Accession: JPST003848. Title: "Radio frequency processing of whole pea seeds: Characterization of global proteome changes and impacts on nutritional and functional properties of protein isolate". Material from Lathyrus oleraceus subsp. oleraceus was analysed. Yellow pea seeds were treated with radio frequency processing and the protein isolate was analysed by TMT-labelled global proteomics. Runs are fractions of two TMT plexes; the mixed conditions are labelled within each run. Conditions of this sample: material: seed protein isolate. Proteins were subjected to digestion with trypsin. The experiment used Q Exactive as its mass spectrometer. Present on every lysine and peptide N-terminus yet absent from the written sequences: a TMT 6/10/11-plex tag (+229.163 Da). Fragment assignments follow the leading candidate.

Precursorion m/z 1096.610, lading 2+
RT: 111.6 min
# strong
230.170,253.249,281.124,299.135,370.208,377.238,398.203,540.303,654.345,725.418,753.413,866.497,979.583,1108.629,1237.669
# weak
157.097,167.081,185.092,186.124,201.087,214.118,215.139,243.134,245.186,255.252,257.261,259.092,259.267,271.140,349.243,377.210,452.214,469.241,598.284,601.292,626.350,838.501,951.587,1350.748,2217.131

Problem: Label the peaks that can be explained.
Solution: y(2) at 245.186, b(1) at 377.238, b(2) at 540.303, b(3) at 654.345, b(4) at 753.413, b(5) at 866.497, b(6) at 979.583, b(7) at 1108.629, b(8) at 1237.669, b(9) at 1350.748, a(1) at 349.243, a(3) at 626.350, a(4) at 725.418, a(5) at 838.501, a(6) at 951.587, int. PS-CO at 157.097, int. PS-H2O at 167.081, int. PS at 185.092, int. NV-CO at 186.124, int. AE at 201.087, int. NV at 214.118, int. IE-CO at 215.139, int. IE at 243.134, int. EE at 259.092, int. PSN-H2O at 281.124, int. PSN at 299.135, int. PSNV at 398.203, int. PSNVA at 469.241, int. PSNVAE at 598.284, cleaved tag at 230.170

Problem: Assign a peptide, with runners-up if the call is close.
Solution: FYNVLIEELPSNVAELL
Conf.: confident
Next best: -

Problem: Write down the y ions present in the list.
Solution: y2.

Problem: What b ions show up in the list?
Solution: b1, b2, b3, b4, b5, b6, b7, b8 and b9.

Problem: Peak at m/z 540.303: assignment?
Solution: The ion at m/z 540.303 is b(2), corresponding to the first 2 residues (FY), charge 1+.

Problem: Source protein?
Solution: RNA helicase (KIW84_013648, Q8H1A5, Pisum sativum), residues 397 to 413.